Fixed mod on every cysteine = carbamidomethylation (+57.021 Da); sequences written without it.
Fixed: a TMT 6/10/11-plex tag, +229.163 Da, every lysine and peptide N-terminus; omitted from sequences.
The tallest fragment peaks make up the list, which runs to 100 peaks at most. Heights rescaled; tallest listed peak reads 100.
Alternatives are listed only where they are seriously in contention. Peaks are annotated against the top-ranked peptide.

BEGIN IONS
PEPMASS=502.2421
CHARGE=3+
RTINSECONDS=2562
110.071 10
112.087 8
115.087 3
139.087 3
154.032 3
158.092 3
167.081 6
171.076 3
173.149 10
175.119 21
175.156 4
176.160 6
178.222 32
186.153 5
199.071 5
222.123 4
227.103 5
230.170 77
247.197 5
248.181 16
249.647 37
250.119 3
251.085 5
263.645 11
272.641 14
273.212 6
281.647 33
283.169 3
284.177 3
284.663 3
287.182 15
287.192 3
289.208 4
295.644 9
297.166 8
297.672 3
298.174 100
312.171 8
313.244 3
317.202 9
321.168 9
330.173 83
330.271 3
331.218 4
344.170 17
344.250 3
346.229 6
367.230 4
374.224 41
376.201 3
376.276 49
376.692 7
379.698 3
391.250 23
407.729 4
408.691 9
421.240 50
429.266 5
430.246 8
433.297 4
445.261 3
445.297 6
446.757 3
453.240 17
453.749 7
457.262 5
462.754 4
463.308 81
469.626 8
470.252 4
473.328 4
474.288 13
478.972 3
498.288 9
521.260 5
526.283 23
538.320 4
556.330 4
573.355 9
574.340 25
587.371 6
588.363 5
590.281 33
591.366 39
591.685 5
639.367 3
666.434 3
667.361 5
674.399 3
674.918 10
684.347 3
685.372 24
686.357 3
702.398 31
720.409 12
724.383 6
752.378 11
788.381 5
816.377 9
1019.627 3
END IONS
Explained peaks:
y1 +K: 376.276
y2 +S: 463.308
y3 +Q: 591.366
y4 +E: 720.409
b1 +S: 317.202
b2 +G: 374.224
b3 +M(+15.99): 521.260
y2-H2O: 445.297
y3-H2O: 573.355
y3-NH3: 574.340
y3-H2O^2: 287.182
y4-H2O: 702.398
b3-CH4SO: 457.262
b4-H3PO4: 590.281
b6-H3PO4: 816.377
a1: 289.208
a2: 346.229
tag ion: 230.170
Top hit: SGM(+15.99)S(+79.97)PEQSK
Estimated confidence: secure
Elemental formula: C53[13C]8H104N13[15N]2O24PS | Theoretical neutral mass: 1503.7046 Da | Error: -0.1 ppm | Bond coverage: 7 of 8 | Protein match: Serine/arginine repetitive matrix protein 2 (Srrm2, Q8BTI8) | Order not shown by the fragments: S4-P5

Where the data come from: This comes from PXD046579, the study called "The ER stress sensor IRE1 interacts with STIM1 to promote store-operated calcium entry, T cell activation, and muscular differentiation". Sample species: Mus musculus. The enzyme used for digestion was trypsin. Run on Orbitrap Fusion Lumos, fragmented with HCD.